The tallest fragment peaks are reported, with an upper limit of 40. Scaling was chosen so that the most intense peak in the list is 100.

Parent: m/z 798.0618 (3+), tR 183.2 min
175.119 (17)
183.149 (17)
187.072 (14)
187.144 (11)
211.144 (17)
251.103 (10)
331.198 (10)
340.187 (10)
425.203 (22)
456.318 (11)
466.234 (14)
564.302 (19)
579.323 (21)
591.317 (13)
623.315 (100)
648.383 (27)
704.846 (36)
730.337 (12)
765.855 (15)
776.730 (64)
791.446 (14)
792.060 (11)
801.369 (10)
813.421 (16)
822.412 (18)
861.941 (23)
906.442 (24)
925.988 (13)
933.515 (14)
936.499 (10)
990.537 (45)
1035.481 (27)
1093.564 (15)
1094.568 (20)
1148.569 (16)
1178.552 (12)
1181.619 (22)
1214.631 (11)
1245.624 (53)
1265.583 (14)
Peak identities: 175.119 is y1 +R, 791.446 is y6, 933.515 is y8 +AA, 990.537 is y9 +G, 564.302 is y10²⁺ +H, 1214.631 is y11 +S, 1178.552 is b10, 1265.583 is b11 +S, 730.337 is b13²⁺ +HG, 765.855 is b14²⁺ +A, 801.369 is b15²⁺ +A, 776.730 is precursor-CH4SO³⁺, 792.060 is precursor-H2O³⁺
Best match: FGEM[Oxidation]ERDALISHGAAFLLQDR
Probability correct: 90%
PTMs: oxidation on M4 | Calculated mass: 2391.1641 Da | Intensity explained: 30% | Source protein: DNA-directed RNA polymerase I subunit RPA2 (Polr1B, P20028) | Residues: 1028-1048 | Taxon: Drosophila melanogaster | Neutral mass: 2391.164 Da
Likely interfering peptide: GEYPLEC[Nethylmaleimide]VLTM[Oxidation]AK, 2+, precursor 797.88. Ions: 187.072 is b2, 466.234 is y4, 906.442 is y7, 1035.481 is y8, 1148.569 is y9, 1245.624 is y10

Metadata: The biological material was derived from Drosophila melanogaster. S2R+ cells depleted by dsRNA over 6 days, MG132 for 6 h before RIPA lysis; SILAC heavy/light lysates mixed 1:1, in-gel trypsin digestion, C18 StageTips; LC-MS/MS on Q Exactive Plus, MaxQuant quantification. Proteins were cut into peptides with trypsin. The instrument was Q Exactive Plus, and the fragmentation method was HCD.